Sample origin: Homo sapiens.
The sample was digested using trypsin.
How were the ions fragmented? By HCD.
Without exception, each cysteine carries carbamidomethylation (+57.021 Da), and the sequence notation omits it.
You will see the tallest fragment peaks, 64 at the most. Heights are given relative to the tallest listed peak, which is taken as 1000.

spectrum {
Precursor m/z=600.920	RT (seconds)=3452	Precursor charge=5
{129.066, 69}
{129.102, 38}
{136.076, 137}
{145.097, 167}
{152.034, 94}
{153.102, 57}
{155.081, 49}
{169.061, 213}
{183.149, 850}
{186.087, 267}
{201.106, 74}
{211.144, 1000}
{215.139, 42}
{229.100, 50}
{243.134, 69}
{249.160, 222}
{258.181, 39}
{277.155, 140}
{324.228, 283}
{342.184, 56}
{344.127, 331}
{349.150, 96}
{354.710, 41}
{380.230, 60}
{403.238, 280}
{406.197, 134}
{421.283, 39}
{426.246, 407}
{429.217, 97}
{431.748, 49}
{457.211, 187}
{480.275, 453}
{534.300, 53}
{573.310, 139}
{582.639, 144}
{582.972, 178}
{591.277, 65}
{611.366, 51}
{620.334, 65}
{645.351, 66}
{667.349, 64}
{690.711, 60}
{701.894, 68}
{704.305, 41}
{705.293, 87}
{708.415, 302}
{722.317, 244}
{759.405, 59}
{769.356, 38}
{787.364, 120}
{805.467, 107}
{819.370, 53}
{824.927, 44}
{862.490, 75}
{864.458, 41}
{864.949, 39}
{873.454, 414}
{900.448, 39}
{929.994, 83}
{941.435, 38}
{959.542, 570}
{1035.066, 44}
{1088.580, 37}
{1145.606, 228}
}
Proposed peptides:
1) GQYLEMPLPLLPM(+15.99)DLKGEPGPPGKPGPR: firm
PTMs: oxidation on M13; Intensity explained: 82%; Protein match: Collagen alpha-2(VIII) chain (COL8A2, P25067); Position in protein: 61-88; Species: Homo sapiens; Residues whose order the peaks leave open: G1-Q2, L4-E5, P9-L10, M13-K16, G23-K24, P25-R28
Peak annotations: 136.076 is imm Y; 155.081 is int PG; 169.061 is b2-NH3; 183.149 is int PL-CO; 186.087 is b2; 201.106 is int MP-CO; 211.144 is int PL; 215.139 is int LE-CO; 229.100 is int MP; 243.134 is int LE; 249.160 is int YL-CO; 277.155 is int YL; 324.228 is int LPL; 342.184 is int MPL; 349.150 is b3; 354.710 is y7^2+; 380.230 is int PPGK; 403.238 is y8^2+; 406.197 is int YLE; 421.283 is int PLPL; 426.246 is y4; 431.748 is y9^2+; 480.275 is y10^2+; 534.300 is int PGPPGK; 573.310 is y12^2+; 582.639 is y17^3+; 582.972 is y17^3+ isotope; 591.277 is b5; 611.366 is y6; 620.334 is y18^3+; 704.305 is b6-H2O; 705.293 is b6-NH3; 708.415 is y7; 722.317 is b6; 805.467 is y8; 819.370 is b7; 824.927 is y16^2+; 862.490 is y9; 873.454 is y17^2+; 929.994 is y18^2+; 959.542 is y10; 1035.066 is y20^2+; 1088.580 is y11; 1145.606 is y12